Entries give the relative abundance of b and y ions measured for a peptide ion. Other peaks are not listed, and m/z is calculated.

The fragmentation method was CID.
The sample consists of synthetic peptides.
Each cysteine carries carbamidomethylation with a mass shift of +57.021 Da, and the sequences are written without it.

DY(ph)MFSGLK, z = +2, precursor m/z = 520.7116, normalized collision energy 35
260.20|3% y(2)
317.22|15% y(3)
341.68|1% y(6)^2
359.06|68% b(2)
404.25|43% y(4)
463.20|5% y(7)^2
490.10|27% b(3)
551.32|50% y(5)
637.17|9% b(4)
682.36|100% y(6)
724.20|4% b(5)
781.23|2% b(6)
894.31|11% b(7)
925.39|3% y(7)

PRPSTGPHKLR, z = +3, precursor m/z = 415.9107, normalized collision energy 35
175.12|37% y(1)
254.16|37% b(2)
277.18|29% y(4)^2
288.20|37% y(2)
298.66|10% b(6)^2
325.71|67% y(5)^2
347.19|12% b(7)^2
351.21|6% b(3)
354.22|55% y(6)^2
404.74|27% y(7)^2
438.25|2% b(4)
448.26|6% y(8)^2
479.76|37% b(9)^2
496.79|100% y(9)^2
536.31|29% b(10)^2
539.29|10% b(5)
553.36|51% y(4)
574.84|12% y(10)^2
596.32|63% b(6)
650.41|10% y(5)
693.37|6% b(7)
707.43|4% y(6)
830.43|4% b(8)

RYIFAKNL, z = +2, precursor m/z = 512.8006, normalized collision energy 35
246.14|22% y(2)
320.17|5% b(2)
374.24|8% y(3)
390.23|9% b(6)^2
433.26|13% b(3)
434.75|1% y(7)^2
445.28|4% y(4)
447.25|56% b(7)^2
580.32|15% b(4)
592.35|3% y(5)
651.36|46% b(5)
779.46|100% b(6)
868.49|2% y(7)

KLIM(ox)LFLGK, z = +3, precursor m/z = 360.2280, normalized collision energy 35
147.11|2% y(1)
159.11|3% y(3)^2
204.13|18% y(2)
232.65|14% y(4)^2
242.19|2% b(2)
251.66|27% b(4)^2
289.19|6% y(5)^2
308.20|8% b(5)^2
317.22|100% y(3)
355.27|4% b(3)
381.73|39% b(6)^2
419.25|5% y(7)^2
438.27|16% b(7)^2
464.29|45% y(4)
466.79|2% b(8)^2
475.79|3% y(8)^2
502.31|34% b(4)
577.37|19% y(5)
615.39|41% b(5)
762.46|6% b(6)

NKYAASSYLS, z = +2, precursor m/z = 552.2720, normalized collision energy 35
219.13|6% y(2)
243.15|5% b(2)
382.20|3% y(3)
406.21|3% b(3)
443.21|17% b(8)^2
469.23|11% y(4)
477.25|18% b(4)
495.25|2% y(9)^2
499.75|100% b(9)^2
627.30|8% y(6)
635.31|19% b(6)
698.34|2% y(7)
722.35|7% b(7)
861.40|6% y(8)
885.41|29% b(8)
998.49|6% b(9)